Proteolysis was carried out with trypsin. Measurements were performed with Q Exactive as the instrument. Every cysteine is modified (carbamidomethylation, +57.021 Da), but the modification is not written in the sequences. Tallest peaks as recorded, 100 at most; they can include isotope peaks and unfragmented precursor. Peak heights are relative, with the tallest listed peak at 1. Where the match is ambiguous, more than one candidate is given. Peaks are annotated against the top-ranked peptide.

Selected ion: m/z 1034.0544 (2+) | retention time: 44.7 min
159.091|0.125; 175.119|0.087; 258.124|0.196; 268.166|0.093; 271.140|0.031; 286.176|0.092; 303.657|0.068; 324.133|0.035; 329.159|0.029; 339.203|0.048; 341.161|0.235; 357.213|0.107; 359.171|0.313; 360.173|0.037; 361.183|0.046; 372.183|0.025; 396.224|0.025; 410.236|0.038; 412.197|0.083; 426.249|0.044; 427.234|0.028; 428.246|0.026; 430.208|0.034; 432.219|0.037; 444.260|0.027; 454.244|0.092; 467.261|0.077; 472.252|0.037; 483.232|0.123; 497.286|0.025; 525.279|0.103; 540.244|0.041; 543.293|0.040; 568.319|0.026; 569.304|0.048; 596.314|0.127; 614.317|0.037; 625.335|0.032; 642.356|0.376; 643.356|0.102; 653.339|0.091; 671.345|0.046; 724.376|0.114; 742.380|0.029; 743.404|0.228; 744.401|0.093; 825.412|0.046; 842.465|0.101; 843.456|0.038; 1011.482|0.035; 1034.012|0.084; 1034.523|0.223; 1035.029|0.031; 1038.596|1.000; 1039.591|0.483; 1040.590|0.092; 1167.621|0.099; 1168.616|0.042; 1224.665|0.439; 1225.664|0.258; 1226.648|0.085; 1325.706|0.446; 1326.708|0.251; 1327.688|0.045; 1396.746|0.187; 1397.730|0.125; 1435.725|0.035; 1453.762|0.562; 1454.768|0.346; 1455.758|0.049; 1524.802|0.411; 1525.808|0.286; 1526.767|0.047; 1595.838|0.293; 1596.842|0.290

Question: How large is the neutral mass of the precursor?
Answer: (m/z − 1.00728) × 2 = 2066.094 Da.

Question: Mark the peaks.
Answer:
175.119: y1 +R
361.183: y3 +GE
432.219: y4 +A
642.356: y6 +PL
743.404: y7 +T
842.465: y8 +V
1038.596: y10 +PV
1224.665: y12 +GE
1524.802: y16
1595.838: y17 +A
258.124: b2 +WA
359.171: b3 +T
472.252: b4 +L
543.293: b5 +A
625.335: y6-NH3
341.161: b3-H2O
454.244: b4-H2O
525.279: b5-H2O
1011.482: b11-H2O
444.260: a4
268.166: internal ATL-H2O
286.176: internal ATL
339.203: internal PLAG
357.213: internal ATLA
159.091: immonium W
360.173: b3 isotope
643.356: y6 isotope
744.401: y7 isotope
1039.591: y10 isotope
1040.590: y10 2nd isotope
1225.664: y12 isotope
1525.808: y16 isotope
1596.842: y17 isotope

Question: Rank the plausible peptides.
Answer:
* WATLATGAAGEPVVTPLAGER [99%]

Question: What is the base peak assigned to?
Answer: mz=1038.596; ion=y10; description=the last 10 residues (PVVTPLAGER), charge 1+